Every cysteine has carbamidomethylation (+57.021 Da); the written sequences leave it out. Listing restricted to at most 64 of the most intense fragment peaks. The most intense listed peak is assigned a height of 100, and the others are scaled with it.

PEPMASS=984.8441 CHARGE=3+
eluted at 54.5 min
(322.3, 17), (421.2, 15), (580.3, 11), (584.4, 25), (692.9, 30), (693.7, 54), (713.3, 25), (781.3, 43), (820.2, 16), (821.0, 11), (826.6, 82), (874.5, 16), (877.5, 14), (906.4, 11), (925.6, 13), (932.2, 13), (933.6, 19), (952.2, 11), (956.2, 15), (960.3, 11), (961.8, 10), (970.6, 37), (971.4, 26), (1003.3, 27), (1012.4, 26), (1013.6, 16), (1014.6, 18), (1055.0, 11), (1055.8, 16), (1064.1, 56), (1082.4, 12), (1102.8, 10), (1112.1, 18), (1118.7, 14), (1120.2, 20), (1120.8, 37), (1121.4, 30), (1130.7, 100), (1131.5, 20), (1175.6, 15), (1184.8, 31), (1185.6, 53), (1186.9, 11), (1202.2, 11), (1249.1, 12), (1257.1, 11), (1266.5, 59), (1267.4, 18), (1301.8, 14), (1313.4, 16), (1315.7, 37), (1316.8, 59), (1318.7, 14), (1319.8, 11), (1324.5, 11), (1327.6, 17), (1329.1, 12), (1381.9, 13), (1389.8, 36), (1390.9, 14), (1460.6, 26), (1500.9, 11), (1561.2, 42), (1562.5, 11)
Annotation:
322.3  y(2)+
421.2  y(3)+
584.4  y(4)+
713.3  y(5)+
826.6  y(6)+
925.6  y(7)+
1012.4  y(8)+
1313.4  y(11)+
1460.6  y(12)+
781.3  y(13)++
874.5  y(15)++
932.2  y(16)++
960.3  y(17)++
1082.4  y(20)++
1130.7  y(21)++
1327.6  y(25)++
580.3  b(6)+
693.7  b(7)+
906.4  b(19)++
1014.6  b(21)++
1064.1  b(22)++
1120.8  b(23)++
1184.8  b(24)++
1266.5  b(25)++
1389.8  b(27)++
1055.0  b(22)-H2O++
Best match: AKVPAILPAATGDSVTM(ox)DGESVLEYVFR
Conf.: confident
Chemical formula: C131H210N32O43S
Calculated mass: 2951.4950 Da
Error: +5.2 ppm
Matched intensity: 51%
Backbone bonds with an ion: 19 of 27
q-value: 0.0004
Source protein: Amino acid/amide ABC transporter substrate-binding protein (HAAT family) (C8U37_106109, A0A2T5IMD8)
Position in protein: 120-147
Neutral mass: 2951.510 Da
Order not fixed by the main ion series: A1-V3, P4-I6, A9-T11, S14-V15, D18-G19

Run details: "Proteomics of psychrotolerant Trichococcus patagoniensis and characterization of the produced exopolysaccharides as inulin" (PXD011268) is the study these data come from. Species of origin: Trichococcus patagoniensis. Conditions of this sample: strain: DSM 18806T; material: cells; treatment: growth at 30 °C; extract: French press lysate, in-gel tryptic digest; fraction: gel slice b. The sample was digested using trypsin. Peptides were fragmented with CID and the spectra were recorded on LTQ Orbitrap. Fragments were measured at unit resolution, so match them within 0.5 m/z.